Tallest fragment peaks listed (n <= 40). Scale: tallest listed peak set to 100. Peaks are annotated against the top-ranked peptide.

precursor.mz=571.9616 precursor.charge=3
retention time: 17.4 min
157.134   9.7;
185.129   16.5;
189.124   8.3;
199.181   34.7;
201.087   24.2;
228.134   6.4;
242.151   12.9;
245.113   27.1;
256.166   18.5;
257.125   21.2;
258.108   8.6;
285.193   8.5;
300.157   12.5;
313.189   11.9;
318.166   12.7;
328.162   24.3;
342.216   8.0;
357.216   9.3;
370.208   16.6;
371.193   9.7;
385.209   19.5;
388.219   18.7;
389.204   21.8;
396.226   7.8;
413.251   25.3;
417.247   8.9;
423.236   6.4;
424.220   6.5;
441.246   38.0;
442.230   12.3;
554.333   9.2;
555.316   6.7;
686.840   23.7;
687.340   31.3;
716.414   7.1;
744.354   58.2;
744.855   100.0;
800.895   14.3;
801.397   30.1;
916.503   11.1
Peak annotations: {"y3 +IER": 417.247, "y11++": 686.840, "y12++ +D": 744.354, "y13++ +I": 800.895, "a2": 199.181, "y11++ 13C": 687.340, "y12++ 13C": 744.855}
Best candidate: LIDERPEEVTDIER
Probability: 0.80

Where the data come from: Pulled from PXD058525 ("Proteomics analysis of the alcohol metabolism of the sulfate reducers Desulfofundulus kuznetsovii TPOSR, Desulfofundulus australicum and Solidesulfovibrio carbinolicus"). Conditions of this sample: organism: Desulfofundulus kuznetsovii; strain: TPOSR; material: cells; genotype: wild type; treatment: electron donor: butanol; dose: 5 mM; medium: sulfate basal medium with cobalt and vitamin B12; time: mid-exponential phase; setting: 55 °C. Cleaved with trypsin. Mass spectrometer Orbitrap Exploris 480, fragmentation HCD.